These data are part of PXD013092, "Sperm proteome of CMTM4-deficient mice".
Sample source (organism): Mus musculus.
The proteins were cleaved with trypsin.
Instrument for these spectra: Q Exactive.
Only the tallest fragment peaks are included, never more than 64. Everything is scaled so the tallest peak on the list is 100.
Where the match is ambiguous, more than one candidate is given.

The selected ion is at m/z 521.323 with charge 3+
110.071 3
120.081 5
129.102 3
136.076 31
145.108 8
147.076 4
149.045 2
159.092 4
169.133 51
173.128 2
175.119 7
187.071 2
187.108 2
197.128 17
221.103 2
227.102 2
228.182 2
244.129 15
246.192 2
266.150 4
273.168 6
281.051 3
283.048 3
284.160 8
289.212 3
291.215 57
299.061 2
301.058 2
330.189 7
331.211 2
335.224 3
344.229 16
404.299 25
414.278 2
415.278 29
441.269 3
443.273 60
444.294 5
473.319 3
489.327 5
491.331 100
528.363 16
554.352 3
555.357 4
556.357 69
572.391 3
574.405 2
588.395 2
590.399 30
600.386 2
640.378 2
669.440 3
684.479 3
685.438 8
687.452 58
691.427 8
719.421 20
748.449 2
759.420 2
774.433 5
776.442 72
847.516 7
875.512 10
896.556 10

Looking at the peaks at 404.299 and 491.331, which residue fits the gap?
The gap comes to 87.032. The residue that fits is serine (S), residue mass 87.032.

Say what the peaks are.
491.33 y3; 776.44 b6; 556.36 b4; 443.27 b3; 687.45 y5; 291.22 y1; 169.13 internal-VP-CO; 136.08 imm(Y); 590.40 y4; 415.28 a3; 404.30 y2; 719.42 b5; 197.13 internal-VP; 528.36 a4; 344.23 y5++; 875.51 b7; 691.43 a5; 145.11 intact tag; 284.16 internal-PVS; 330.19 b2; 847.52 a7; 273.17 b1; 266.15 internal-PVS-H2O; 473.32 y3-H2O; 669.44 y5-H2O; 335.22 y5-H2O++; 572.39 y4-H2O; 748.45 a6; 187.11 internal-VS; 759.42 b6-NH3

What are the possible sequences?
[iTRAQ4plex]-QGLLYGVPVSLK[iTRAQ4plex]
Match confidence: confident, 99%
Other possibilities: none

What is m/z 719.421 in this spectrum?
The ion observed at m/z 719.421 is b5. It represents the first 5 residues (QGLLY), charge 1+.